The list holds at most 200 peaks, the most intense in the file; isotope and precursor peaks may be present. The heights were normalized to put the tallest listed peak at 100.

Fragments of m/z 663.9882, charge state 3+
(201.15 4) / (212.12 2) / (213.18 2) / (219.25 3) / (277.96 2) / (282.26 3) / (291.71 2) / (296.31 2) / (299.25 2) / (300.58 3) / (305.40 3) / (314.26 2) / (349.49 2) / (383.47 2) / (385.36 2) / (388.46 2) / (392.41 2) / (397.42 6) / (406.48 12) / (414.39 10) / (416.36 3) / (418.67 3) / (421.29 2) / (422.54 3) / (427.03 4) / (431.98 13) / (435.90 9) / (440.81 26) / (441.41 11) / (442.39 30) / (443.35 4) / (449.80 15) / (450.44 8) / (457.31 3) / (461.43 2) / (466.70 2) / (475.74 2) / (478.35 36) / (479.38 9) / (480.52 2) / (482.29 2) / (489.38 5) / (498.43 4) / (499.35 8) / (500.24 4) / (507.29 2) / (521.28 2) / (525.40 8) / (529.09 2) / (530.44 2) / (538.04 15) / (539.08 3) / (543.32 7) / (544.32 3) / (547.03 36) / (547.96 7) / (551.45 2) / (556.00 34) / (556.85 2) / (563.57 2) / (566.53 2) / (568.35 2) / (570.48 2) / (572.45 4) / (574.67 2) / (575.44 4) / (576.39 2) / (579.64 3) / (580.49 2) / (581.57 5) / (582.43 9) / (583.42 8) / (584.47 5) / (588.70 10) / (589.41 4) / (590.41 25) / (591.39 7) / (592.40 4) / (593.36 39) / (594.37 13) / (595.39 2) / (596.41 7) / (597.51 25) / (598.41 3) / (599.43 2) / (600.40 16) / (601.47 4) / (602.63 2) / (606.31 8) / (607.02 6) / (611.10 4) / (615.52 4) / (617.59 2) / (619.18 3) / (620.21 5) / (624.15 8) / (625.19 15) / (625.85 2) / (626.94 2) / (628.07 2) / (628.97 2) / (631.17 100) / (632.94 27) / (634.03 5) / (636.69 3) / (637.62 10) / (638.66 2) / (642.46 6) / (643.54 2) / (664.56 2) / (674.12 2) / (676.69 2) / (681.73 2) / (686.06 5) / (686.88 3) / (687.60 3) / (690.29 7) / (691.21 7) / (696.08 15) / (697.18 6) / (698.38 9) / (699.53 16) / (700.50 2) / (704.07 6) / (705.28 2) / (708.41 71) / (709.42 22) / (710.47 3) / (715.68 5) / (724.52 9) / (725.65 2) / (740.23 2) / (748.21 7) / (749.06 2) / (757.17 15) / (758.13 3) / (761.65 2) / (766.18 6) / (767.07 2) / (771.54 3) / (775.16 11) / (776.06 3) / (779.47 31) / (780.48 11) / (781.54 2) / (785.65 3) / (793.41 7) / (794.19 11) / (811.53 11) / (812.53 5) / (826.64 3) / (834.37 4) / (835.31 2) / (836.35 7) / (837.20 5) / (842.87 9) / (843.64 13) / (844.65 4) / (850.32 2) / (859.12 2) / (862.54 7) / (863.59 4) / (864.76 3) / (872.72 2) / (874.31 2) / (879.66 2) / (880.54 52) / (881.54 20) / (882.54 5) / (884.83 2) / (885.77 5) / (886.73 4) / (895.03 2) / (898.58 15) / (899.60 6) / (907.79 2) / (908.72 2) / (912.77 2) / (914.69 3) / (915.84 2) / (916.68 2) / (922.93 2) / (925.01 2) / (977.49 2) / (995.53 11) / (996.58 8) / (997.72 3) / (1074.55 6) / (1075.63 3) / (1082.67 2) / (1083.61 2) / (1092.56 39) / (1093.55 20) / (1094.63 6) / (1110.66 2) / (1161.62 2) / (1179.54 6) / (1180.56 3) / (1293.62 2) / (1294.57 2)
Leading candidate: (+304.21)-HTGPNSPDTAN(+0.98)DGFVR
P(correct): 99%
Precursor mass error: -3.4 ppm
Matched intensity: 53%
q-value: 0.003
Order not fixed by the main ion series: P4-N5, P7-D8, F14-R16
Matched peaks: [(708.41, "y6"), (880.54, "y8 or b6-H2O"), (1092.56, "y10"), (593.36, "y5"), (547.03, "y10++"), (478.35, "y4"), (556.00, "b8++"), (779.47, "y7"), (442.39, "b1"), (632.94, "b10-H2O++"), (440.81, "y8++"), (590.41, "y11++"), (597.51, "b9-H2O++"), (709.42, "y6 M+1"), (1093.55, "y10 M+1"), (699.53, "b11++"), (600.40, "b3"), (538.04, "y10-H2O++"), (449.80, "b6++"), (898.58, "b6"), (757.17, "b12++"), (696.08, "y13++"), (594.37, "y5 M+1"), (406.48, "b5++"), (780.48, "y7 M+1"), (995.53, "y9 or b7"), (811.53, "b5"), (775.16, "y15++"), (414.39, "a1"), (479.38, "y4 M+1"), (724.52, "y14++"), (582.43, "b3-H2O"), (606.31, "b9++"), (525.40, "b2-H2O"), (543.32, "b2"), (1179.54, "y11"), (899.60, "b6 M+1"), (812.53, "b5 M+1"), (572.45, "a3"), (443.35, "b1 M+1"), (601.47, "b3 M+1"), (1180.56, "y11 M+1"), (544.32, "b2 M+1"), (421.29, "y3")]

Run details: The sample was taken from Rattus rattus. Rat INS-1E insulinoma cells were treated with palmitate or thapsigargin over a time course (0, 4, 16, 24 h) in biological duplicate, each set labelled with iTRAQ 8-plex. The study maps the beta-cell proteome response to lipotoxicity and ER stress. Sample conditions: material: INS-1E insulinoma cells; strain: INS-1E. Protease used: trypsin. MS/MS on LTQ Orbitrap Velos, fragmentation by CID. MS2 resolution: low (0.5 m/z tolerance).